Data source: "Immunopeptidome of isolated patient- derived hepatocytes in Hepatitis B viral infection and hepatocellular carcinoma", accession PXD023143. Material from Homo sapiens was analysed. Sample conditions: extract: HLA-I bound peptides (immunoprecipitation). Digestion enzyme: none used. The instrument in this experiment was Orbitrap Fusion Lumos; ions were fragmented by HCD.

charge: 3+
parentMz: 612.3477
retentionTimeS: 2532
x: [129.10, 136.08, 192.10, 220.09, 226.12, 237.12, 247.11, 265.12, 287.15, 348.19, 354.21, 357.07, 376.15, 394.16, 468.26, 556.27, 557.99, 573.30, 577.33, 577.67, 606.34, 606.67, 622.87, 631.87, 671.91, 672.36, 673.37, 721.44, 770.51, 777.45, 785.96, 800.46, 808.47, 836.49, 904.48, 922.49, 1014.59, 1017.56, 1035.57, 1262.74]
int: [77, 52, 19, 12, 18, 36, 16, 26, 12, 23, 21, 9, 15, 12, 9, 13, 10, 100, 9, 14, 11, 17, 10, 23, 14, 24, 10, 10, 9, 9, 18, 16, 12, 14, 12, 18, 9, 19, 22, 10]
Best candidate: YTEVKTVTIKVPQKNS [almost certain, 99%]
Mods: none; Calculated mass: 1834.0200 Da; Mass error: +0.7 ppm; Matched intensity: 78%; Backbone bonds with an ion: 10 of 15; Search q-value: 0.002; Stretches of unproven order: K5-V7, K10-V11, P12-Q13, N15-S16
Ions assigned: y2+ at 220.09, y3+ at 348.19, y5+ at 573.30, y5++ at 287.15, y7+ at 800.46, y9+ at 1014.59, y12++ at 671.91, y13++ at 721.44, y14++ at 785.96, y15++ at 836.49, y15+++ at 557.99, b2+ at 265.12, b3+ at 394.16, b8+ at 922.49, b9+ at 1035.57, b11+ at 1262.74, b11++ at 631.87, b14++ at 808.47, y5-NH3+ at 556.27, y14-NH3++ at 777.45, b2-H2O+ at 247.11, b3-H2O+ at 376.15, b8-H2O+ at 904.48, b9-H2O+ at 1017.56, b11-H2O++ at 622.87, a2+ at 237.12, p-H2O+++ at 606.34, p-NH3+++ at 606.67, internal PQ at 226.12, internal PQK at 354.21, internal PQKN at 468.26, imm Y at 136.08